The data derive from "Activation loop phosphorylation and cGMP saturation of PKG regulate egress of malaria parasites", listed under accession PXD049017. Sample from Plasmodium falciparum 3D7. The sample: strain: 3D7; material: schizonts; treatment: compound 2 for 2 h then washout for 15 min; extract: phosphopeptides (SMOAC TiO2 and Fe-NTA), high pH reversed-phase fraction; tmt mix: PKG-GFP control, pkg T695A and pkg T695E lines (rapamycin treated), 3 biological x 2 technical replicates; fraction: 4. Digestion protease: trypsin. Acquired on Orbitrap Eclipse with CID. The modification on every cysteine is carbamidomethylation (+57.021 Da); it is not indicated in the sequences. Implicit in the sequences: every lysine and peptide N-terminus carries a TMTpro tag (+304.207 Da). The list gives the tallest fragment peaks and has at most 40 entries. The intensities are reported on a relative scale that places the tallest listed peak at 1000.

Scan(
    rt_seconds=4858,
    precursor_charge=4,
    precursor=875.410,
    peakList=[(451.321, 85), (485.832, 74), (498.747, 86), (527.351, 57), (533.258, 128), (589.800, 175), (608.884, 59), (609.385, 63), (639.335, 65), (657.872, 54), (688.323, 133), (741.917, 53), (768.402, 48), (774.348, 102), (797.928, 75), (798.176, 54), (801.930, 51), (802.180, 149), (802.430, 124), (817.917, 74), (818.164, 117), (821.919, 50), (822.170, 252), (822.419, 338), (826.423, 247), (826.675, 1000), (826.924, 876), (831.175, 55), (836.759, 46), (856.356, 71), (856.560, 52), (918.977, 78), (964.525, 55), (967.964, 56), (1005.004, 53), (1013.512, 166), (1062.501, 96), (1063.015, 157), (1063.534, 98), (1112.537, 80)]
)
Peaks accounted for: 451.321 [y1] | 485.832 [y3²⁺] | 498.747 [b5²⁺] | 527.351 [y4-H3PO4²⁺] | 533.258 [b6-H3PO4²⁺] | 589.800 [b7-H3PO4²⁺] | 608.884 [y5-H3PO4²⁺] | 609.385 [y5-H3PO4²⁺ 13C] | 639.335 [b8-H3PO4²⁺] | 657.872 [y5²⁺] | 688.323 [b8²⁺] | 741.917 [y7-H3PO4²⁺] | 768.402 [b3] | 774.348 [b10²⁺] | 967.964 [y10-NH3²⁺] | 1013.512 [y12-H3PO4²⁺] | 1062.501 [y12²⁺]
Putative IDs:
1. YYHNNS[Phospho]IVGDQENS[Phospho]VYT[Phospho]SKK - 0.70
2. YYHNNS[Phospho]IVGDQENS[Phospho]VYTS[Phospho]KK - 0.20
Protein's organism: Plasmodium falciparum